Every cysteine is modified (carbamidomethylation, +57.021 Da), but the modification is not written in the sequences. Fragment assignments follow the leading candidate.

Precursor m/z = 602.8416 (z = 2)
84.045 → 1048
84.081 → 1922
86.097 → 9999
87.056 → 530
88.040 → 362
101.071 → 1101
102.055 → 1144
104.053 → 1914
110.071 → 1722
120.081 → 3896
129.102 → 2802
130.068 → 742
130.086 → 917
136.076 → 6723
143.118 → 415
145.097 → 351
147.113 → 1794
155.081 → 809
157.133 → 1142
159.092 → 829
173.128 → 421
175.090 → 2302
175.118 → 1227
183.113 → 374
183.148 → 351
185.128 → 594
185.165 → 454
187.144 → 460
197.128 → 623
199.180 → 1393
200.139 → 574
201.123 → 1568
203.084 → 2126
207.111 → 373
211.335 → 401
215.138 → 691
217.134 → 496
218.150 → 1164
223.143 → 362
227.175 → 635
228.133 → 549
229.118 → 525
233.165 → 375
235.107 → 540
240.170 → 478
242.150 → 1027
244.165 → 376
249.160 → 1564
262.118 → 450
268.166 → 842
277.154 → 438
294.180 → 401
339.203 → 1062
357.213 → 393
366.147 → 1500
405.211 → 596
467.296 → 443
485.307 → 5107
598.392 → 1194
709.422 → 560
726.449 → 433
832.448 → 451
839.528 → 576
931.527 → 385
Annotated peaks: 84.045 [immonium Q-NH3], 84.081 [immonium K-NH3], 86.097 [immonium L/I], 101.071 [immonium Q], 104.053 [immonium M], 129.102 [y1-H2O], 130.086 [y1-NH3], 136.076 [immonium Y], 147.113 [y1], 155.081 [int(PG)], 157.133 [int(IA-CO)], 175.090 [a2], 185.128 [int(IA)], 200.139 [y2-H2O], 201.123 [y2-NH3], 203.084 [b2], 207.111 [int(AY-CO)], 218.150 [y2], 235.107 [int(AY)], 242.150 [int(LQ)], 249.160 [int(YL-CO)], 268.166 [int(IPG)], 277.154 [int(YL)], 339.203 [int(QIP)], 366.147 [b3], 405.211 [int(YLQ)], 485.307 [y5], 598.392 [y6], 709.422 [y7-NH3], 726.449 [y7], 839.528 [y8]
Putative peptide: MAYLQIPGIAK
How sure: 99%
Also possible: n/a
PTMs: none | Chemical formula: C56H93N13O14S | Precursor error: +0.1 ppm | Explained intensity: 71% | Order not fixed by the main ion series: M1-A2, P7-I9

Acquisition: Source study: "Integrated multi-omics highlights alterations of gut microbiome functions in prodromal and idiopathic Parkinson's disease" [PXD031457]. Multi-omics study (metagenomics, metatranscriptomics, metabolomics and metaproteomics) of fecal microbiomes from people with Parkinson's disease, people with idiopathic REM sleep behaviour disorder (a prodrome of Parkinson's disease) and healthy controls. These runs are label-free metaproteomics of stool samples, aimed at functional differences of the gut microbiome between the groups. Sample details: organism: human gut metagenome; material: feces. Protease for the digest: trypsin. The instrument was Q Exactive HF.